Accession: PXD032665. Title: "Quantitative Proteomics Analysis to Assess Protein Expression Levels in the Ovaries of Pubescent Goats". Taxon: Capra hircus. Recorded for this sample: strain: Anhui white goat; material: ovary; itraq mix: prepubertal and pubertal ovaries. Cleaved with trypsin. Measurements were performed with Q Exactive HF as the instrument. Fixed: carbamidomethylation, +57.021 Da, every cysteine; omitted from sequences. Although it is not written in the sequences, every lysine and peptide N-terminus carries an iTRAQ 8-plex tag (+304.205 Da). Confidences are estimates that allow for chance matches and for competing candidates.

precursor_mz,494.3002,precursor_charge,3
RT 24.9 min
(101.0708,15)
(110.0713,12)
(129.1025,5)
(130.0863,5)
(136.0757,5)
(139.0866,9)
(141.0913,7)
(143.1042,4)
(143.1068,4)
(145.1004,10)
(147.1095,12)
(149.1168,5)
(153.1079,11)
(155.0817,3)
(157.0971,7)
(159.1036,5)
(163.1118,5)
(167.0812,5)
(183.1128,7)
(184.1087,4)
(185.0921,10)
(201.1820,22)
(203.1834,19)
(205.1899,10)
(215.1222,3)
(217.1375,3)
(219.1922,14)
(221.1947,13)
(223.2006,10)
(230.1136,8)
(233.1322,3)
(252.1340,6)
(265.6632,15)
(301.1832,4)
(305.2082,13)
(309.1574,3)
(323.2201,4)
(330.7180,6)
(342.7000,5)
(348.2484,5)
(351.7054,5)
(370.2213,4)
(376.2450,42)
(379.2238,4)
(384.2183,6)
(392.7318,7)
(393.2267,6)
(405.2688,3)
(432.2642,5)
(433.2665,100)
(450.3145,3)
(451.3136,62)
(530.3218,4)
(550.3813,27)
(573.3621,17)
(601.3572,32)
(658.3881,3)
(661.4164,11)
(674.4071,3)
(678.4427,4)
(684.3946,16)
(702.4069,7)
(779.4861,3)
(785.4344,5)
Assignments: 101.0708 = immonium Q, 155.0817 = int GP, 230.1136 = int TQ, 305.2082 = whole tag, 348.2484 = a1, 376.2450 = b1, 405.2688 = a2, 432.2642 = y5-NH3²⁺, 433.2665 = b2, 451.3136 = y1, 530.3218 = b3, 550.3813 = y2, 573.3621 = a4, 601.3572 = b4, 661.4164 = y3-NH3, 674.4071 = a5, 678.4427 = y3, 684.3946 = b5-H2O, 702.4069 = b5, 779.4861 = y4, 785.4344 = b6-H2O
ID: AGPATTQVK
Estimated confidence: 99%
Mods: only the fixed ones | Elemental formula: C51[13C]14H113N17[15N]2O19 | Bonds covered: 8 of 8 | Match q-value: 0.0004 | Precursor neutral mass: 1479.879 Da | Residues whose order the peaks leave open: none